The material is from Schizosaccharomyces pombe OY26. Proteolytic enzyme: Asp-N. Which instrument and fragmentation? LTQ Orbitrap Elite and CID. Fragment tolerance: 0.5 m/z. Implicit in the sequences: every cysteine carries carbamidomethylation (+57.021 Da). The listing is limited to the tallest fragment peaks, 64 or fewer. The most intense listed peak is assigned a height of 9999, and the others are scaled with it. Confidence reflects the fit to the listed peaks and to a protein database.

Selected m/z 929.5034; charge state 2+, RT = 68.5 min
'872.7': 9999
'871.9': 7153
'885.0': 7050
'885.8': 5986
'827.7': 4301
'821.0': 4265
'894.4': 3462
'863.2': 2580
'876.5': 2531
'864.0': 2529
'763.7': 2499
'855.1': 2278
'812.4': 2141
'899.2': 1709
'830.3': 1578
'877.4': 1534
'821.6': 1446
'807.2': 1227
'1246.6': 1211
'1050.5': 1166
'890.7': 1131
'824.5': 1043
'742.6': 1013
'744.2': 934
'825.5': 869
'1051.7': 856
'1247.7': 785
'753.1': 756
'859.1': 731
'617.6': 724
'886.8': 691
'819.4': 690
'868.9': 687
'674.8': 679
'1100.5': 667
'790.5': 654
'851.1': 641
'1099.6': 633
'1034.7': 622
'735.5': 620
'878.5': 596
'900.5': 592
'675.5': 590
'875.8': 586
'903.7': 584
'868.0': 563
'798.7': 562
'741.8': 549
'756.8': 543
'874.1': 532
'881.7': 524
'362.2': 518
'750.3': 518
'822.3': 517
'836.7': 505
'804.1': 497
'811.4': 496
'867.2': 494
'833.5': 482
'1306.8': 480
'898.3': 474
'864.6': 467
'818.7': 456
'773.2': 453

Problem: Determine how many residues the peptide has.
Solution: It contains 15 residues.

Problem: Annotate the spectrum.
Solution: y7+ at 824.5; y9+ +FK at 1099.6; y10+ +F at 1246.6; y14++ at 871.9; b8+ at 1034.7; b13++ at 821.0; b14++ +K at 885.0; y14-H2O++ at 863.2; b6-NH3+ at 742.6; y10+ isotope at 1247.7

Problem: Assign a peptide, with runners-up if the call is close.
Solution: DILNRFFKTGRYEKA (confidence 99%)

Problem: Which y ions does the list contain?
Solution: y7, y9, y10 and y14.

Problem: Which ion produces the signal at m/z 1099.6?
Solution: The ion y9+ gives the peak at m/z 1099.6; it corresponds to the last 9 residues (FKTGRYEKA), charge 1+.